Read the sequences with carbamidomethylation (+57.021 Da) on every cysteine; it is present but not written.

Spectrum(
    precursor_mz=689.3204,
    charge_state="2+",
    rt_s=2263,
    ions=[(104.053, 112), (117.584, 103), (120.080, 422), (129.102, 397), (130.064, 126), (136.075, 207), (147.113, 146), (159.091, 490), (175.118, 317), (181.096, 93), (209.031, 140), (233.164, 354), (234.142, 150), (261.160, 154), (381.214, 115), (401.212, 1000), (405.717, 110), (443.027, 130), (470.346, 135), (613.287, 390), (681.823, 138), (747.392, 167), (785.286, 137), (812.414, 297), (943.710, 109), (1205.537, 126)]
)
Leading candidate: YDWTAKPDPER
Probability correct: 90%
PTMs: none
Elemental formula: C62H88N16O20
Cleavages seen: 4 of 10
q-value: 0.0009
Peak annotations:
175.118  y1
401.212  y3
613.287  y5
812.414  y7
136.075  immonium Y
159.091  immonium W

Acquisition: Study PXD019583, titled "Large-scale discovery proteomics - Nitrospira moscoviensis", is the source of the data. This one is from Nitrospira moscoviensis. Sample conditions: run type: fraction series; strain: M-1; genome: NZ_CP011801.1; material: cells; medium: NOB mineral salts medium with nitrite; setting: membrane bioreactor, steady state; extract: soluble protein fraction, high pH reversed-phase fractionated; fraction: high pH fraction 8. enzyme=trypsin. The instrument in this experiment was Q Exactive.